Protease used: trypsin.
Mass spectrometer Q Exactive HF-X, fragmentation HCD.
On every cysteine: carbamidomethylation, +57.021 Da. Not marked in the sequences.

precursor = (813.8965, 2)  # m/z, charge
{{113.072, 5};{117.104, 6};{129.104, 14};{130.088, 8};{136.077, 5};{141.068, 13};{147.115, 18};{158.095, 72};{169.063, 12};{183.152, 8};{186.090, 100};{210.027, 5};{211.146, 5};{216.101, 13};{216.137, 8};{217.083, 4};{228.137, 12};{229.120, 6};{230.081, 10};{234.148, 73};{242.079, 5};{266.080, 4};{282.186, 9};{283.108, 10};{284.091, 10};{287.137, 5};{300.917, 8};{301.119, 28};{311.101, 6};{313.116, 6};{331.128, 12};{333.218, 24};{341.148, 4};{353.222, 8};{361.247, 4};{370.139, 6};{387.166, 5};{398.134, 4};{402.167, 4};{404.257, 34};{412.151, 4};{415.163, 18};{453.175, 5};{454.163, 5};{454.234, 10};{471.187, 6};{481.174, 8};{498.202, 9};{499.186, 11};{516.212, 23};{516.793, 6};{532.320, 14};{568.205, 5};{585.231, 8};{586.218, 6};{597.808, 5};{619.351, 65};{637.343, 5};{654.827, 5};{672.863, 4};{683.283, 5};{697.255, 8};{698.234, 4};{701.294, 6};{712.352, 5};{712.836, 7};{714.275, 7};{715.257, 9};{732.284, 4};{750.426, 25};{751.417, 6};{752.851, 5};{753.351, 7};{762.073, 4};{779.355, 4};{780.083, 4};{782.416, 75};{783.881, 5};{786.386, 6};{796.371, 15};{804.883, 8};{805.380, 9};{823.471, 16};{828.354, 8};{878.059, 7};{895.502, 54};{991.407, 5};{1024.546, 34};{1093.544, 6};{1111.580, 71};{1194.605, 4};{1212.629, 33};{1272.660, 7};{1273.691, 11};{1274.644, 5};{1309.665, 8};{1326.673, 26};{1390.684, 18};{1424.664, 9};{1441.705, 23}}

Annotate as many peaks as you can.
y1-H2O+ 129.104, y1-NH3+ 130.088, Y immonium 136.077, y1+ 147.115, a2+ 158.095, b2-NH3+ 169.063, b2+ 186.090, int NT 216.101, y2-H2O+ 216.137, int SE 217.083, int DN 230.081, y2+ 234.148, b3-H2O+ 283.108, b3-NH3+ 284.091, int SQA 287.137, b3+ 301.119, int DNT 331.128, y3+ 333.218, a4+ 387.166, b4-NH3+ 398.134, int ADNT 402.167, y4+ 404.257, b4+ 415.163, b5-H2O+ 498.202, b5-NH3+ 499.186, b5+ 516.212, y5+ 532.320, b6-H2O+ 585.231, b6-NH3+ 586.218, y11-H2O++ 597.808, y6+ 619.351, y13-H2O++ 712.352, y13-NH3++ 712.836, b7-H2O+ 714.275, b7-NH3+ 715.257, b7+ 732.284, y7+ 782.416, p-H2O++ 804.883, p-NH3++ 805.380, b8-NH3+ 828.354, y8+ 895.502, b9-NH3+ 991.407, y9+ 1024.546, y10+ 1111.580, y11+ 1212.629, y12+ 1326.673, y13-NH3+ 1424.664, y13+ 1441.705

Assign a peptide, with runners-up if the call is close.
NADNTSELYSQAVSK
How sure: firm
Other candidates: none

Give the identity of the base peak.
m/z 186.090 = b2+; the first 2 residues (NA), charge 1+.

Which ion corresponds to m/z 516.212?
The identity of the m/z 516.212 peak is b5+: the first 5 residues (NADNT), charge 1+.

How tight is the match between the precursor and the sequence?
The calculated m/z equals 813.8839; accordingly, the error equals +15.5 ppm.

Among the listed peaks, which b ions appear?
b2, b3, b4, b5 and b7.